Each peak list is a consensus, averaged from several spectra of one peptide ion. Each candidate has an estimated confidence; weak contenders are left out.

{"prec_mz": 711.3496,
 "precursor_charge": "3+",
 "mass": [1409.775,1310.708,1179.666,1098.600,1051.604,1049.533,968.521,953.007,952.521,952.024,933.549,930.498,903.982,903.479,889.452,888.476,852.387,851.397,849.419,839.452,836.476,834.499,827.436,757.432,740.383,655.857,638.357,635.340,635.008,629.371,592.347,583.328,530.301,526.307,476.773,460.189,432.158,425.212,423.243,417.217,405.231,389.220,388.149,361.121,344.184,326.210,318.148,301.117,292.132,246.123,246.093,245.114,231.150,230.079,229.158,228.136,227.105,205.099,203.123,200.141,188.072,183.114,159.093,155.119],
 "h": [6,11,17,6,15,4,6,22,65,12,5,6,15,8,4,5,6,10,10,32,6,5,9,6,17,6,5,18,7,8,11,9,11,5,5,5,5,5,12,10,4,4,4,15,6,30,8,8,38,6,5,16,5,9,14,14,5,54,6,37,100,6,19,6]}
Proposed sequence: KFFPGYVLVQMVMNDASW - 99%
Mods: none
Calculated monoisotopic mass: 2131.0271 Da
Share of listed intensity explained: 37%
Bonds covered: 10 of 17
Annotated peaks:
* 159.093 = W immonium
* 205.099 = y1
* 292.132 = y2
* 301.117 = internal NDA
* 318.148 = internal PGY
* 361.121 = internal MND
* 388.149 = internal NDAS
* 405.231 = b3-H2O
* 417.217 = internal PGYV
* 423.243 = b3
* 432.158 = internal MNDA
* 460.189 = y4-H2O
* 476.773 = b8++
* 526.307 = b9++
* 530.301 = internal PGYVL
* 629.371 = internal PGYVLV
* 655.857 = b11++
* 740.383 = b6
* 839.452 = b7
* 1051.604 = b9
* 1179.666 = b10
* 1310.708 = b11
* 1409.775 = b12

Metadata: This sample is of Escherichia coli origin. Fragmentation mode: HCD.